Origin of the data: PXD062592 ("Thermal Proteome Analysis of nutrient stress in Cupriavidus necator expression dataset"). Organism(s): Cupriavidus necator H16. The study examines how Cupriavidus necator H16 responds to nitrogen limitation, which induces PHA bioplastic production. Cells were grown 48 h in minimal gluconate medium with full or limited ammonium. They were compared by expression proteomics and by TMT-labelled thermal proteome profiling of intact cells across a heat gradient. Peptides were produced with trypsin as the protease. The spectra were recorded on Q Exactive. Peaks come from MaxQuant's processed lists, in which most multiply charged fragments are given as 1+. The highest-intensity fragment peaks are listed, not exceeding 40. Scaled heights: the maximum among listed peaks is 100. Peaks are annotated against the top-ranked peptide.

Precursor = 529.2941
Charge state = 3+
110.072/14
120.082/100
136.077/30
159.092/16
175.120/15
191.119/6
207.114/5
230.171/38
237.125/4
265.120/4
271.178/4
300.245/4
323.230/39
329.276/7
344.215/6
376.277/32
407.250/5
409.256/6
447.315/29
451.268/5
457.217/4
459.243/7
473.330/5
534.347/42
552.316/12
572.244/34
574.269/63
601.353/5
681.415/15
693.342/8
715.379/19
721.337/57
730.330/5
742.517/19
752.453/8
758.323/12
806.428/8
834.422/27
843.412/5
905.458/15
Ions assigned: immonium F at 120.082, b3 at 574.269, b4 at 721.337, y3 at 534.347, intact tag at 230.171, y1 at 376.277, y2 at 447.315, b5 at 834.422, y4 at 681.415, b6 at 905.458, y5 at 752.453, a4 at 693.342, a5 at 806.428, b2 at 459.243, b1 at 344.215
Rank 1: [TMT6plex]-NDDFLAFSAK[TMT6plex]
P(correct): 0.99
Modified residues: a TMT 6/10/11-plex tag on the N-terminus and a TMT 6/10/11-plex tag on K10
Monoisotopic mass: 1584.8554 Da
Explained intensity: 62%
Bonds covered: 9 of 9
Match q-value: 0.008
Source protein: Elongation factor Ts (tsf, Q0KA17)
Neutral mass: 1584.860 Da
Residues whose order the peaks leave open: none